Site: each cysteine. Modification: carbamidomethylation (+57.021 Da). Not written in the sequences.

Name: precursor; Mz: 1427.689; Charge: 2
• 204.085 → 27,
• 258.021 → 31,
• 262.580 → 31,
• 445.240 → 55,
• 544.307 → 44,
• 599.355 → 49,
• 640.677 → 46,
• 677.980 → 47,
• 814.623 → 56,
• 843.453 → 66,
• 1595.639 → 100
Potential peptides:
1. LINLDADMFSQM(ox)AVDALM(ox)AVEVSGGPK (less likely, 20%)
2. LINLDADM(ox)FSQM(ox)AVDALMAVEVSGGPK (less likely, 20%)
3. LINLDADM(ox)FSQMAVDALM(ox)AVEVSGGPK (less likely, 15%)
Measured neutral mass: 2853.363 Da
Peak annotations for the leading candidate: 445.240 y5 | 544.307 y6 | 843.453 y9

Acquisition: Source organism: Schistosoma mansoni. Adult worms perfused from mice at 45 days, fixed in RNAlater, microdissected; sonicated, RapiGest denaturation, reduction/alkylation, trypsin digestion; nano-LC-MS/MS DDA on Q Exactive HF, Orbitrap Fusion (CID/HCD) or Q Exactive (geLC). Protease used: trypsin.